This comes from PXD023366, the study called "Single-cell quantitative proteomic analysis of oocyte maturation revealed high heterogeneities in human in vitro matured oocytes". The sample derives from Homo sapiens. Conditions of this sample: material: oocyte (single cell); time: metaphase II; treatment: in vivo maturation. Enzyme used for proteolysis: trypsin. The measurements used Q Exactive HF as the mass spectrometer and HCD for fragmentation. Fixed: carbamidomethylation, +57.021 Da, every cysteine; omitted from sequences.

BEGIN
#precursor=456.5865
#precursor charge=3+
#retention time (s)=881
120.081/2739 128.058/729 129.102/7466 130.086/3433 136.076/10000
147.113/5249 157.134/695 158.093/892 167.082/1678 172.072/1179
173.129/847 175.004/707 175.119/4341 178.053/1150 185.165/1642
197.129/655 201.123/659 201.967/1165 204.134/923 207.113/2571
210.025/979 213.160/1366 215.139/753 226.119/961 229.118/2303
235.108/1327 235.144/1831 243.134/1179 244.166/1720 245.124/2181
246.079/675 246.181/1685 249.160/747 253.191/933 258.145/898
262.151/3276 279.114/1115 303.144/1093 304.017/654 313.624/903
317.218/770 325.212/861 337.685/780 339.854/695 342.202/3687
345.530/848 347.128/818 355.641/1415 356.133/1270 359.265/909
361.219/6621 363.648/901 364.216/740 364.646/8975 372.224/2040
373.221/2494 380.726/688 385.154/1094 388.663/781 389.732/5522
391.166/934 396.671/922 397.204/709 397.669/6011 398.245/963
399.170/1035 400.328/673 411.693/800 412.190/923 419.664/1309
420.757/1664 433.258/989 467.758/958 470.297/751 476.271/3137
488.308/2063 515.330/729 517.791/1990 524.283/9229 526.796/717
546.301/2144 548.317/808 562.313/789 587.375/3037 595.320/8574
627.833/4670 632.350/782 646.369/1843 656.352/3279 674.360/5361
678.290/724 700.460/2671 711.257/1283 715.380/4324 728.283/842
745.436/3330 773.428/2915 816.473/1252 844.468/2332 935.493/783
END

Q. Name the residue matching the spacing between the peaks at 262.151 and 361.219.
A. Gap: 99.068 | Match: valine (V) | Residue mass: 99.068

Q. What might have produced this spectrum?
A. LYRPGSVAYVSR
Confidence: 99%

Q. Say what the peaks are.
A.
175.119: y1
262.151: y2
361.219: y3
524.283: y4
595.320: y5
935.493: y9
546.301: y10++
627.833: y11++
433.258: b3
674.360: b6
337.685: b6++
773.428: b7
844.468: b8
158.093: y1-NH3
245.124: y2-NH3
656.352: b6-H2O
249.160: a2
646.369: a6
745.436: a7
816.473: a8
258.145: SVA internal
136.076: imm(Y)

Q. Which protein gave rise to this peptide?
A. ATP-citrate synthase (ACLY, P53396), residues 651 to 662.